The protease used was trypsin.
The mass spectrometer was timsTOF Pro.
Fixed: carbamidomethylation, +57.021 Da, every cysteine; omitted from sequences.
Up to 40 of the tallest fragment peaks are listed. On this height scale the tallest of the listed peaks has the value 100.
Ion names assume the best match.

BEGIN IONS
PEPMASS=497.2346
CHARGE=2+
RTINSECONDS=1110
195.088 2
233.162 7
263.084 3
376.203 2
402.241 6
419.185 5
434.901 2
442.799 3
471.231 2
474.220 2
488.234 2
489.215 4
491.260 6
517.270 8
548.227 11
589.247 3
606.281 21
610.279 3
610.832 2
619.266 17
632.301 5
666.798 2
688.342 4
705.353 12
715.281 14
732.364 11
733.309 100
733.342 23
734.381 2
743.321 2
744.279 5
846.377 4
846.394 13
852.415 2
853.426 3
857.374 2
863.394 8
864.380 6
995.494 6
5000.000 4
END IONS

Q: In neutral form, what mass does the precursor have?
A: First m/z − 1.00728, then × 2: 992.455 Da.

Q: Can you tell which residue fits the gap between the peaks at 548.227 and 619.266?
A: The gap comes to 71.039. The residue that fits is alanine (A), residue mass 71.037.

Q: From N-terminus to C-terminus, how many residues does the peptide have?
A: The peptide has 8 residues.

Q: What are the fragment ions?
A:
y2	263.084
y3	419.185
y4	548.227
y5	619.266
y6	733.309
b7	846.394
y6-H2O	715.281
a2	233.162
precursor-H2O²⁺	488.234

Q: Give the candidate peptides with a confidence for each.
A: FINAERDE (prob. 0.99)